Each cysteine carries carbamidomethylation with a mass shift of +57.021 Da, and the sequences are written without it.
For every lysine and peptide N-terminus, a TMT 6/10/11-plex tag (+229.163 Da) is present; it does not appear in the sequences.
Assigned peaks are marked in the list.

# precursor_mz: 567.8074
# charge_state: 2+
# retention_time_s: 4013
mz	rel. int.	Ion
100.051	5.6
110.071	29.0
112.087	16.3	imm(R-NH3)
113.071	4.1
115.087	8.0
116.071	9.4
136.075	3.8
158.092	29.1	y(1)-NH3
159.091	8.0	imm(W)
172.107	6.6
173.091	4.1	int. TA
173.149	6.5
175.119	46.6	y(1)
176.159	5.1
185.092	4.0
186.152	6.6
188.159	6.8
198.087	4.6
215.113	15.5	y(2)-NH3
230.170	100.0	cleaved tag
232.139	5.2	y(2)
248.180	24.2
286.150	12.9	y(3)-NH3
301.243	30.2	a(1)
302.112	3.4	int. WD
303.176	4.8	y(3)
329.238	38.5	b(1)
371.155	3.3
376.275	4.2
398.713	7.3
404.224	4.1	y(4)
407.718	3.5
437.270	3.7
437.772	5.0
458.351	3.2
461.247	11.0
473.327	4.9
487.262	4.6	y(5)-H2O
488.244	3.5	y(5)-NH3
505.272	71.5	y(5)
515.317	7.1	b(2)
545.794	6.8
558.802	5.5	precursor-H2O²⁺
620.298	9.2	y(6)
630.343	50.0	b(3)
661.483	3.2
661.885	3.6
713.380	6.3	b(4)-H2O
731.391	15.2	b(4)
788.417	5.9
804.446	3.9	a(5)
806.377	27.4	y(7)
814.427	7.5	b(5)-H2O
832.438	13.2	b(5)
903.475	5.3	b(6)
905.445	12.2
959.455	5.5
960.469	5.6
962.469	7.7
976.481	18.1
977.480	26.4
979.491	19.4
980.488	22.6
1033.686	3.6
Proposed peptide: VWDTTAGR
Certainty: near certain
Other contenders: n/a
Modifications: only the fixed ones
Elemental formula: C47[13C]4H80N13[15N]O15
Calculated mass: 1133.6032 Da
Bond coverage: 7 of 7
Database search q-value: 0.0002
Source protein: Notchless protein homolog 1 (Nle1, Q8VEJ4)
Location: 230-237
Observed mass: 1133.600 Da

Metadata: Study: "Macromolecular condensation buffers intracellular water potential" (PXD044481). This one is from Mus musculus. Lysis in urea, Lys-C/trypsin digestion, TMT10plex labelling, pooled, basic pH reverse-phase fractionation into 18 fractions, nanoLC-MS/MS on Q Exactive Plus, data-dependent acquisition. Experimental condition: material: primary lung fibroblasts; tmt channels: control, hypoosmotic, hyperosmotic, low temperature, high temperature (duplicates) mixed in one run. Peptides were produced with trypsin as the protease. Ion dissociation was performed by HCD.